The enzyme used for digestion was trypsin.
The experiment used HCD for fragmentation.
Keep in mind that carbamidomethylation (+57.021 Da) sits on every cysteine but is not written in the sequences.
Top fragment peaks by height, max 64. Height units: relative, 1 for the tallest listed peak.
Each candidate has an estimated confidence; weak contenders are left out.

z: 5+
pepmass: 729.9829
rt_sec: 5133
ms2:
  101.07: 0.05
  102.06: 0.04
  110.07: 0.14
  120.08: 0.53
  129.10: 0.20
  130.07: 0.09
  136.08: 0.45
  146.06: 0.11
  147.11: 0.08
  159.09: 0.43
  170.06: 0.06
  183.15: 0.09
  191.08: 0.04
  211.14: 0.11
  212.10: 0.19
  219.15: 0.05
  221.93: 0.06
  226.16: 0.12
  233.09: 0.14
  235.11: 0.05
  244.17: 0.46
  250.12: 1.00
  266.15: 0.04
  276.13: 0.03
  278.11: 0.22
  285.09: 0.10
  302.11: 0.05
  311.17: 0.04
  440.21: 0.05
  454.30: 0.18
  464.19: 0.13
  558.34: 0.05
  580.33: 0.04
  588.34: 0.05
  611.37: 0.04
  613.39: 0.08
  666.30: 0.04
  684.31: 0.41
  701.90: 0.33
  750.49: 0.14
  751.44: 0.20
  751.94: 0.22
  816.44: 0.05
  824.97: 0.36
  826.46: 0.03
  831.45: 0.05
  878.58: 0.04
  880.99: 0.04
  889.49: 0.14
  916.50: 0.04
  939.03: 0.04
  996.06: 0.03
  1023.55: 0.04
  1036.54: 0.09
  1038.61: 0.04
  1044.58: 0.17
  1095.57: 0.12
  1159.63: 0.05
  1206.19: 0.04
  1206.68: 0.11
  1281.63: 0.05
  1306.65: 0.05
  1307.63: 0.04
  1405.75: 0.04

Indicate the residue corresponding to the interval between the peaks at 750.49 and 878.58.
The gap comes to 128.09. The residue that fits is lysine (K), residue mass 128.09.

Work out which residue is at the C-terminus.
Lysine, symbol K.

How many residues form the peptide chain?
Residue count: 31.

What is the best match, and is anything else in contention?
NYWDFQFPHPLLPNVEFVGGLHCKPAKPLPK, probability 99%

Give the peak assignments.
147.11  y1 +K
244.17  y2 +P
454.30  y4 +PL
750.49  y7 +PAK
878.58  y8 +K
1038.61  y9 +C
588.34  y10(2+) +H
701.90  y13(2+) +GGL
751.44  y14(2+) +V
824.97  y15(2+) +F
889.49  y16(2+) +E
939.03  y17(2+) +V
1044.58  y19(2+) +PN
1206.19  y22(2+) +PLL
278.11  b2 +NY
464.19  b3 +W
129.10  y1-H2O
226.16  y2-H2O
250.12  a2
183.15  int(PL-CO)
211.14  int(PL)
212.10  int(PN)
276.13  int(FQ)
302.11  int(WD)
311.17  int(PNV)
440.21  int(PNVE)
558.34  int(PHPLL)
101.07  imm(Q)
102.06  imm(E)
110.07  imm(H)
120.08  imm(F)
136.08  imm(Y)
159.09  imm(W)
751.94  y14(2+) isotope
1206.68  y22(2+) isotope

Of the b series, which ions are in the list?
b2 and b3.

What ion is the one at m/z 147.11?
The ion observed at m/z 147.11 is y1. It represents the last residue (K), charge 1+.

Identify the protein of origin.
UDP-glucuronosyltransferase 2B4 (UGT2B4, P06133), residues 260 to 290.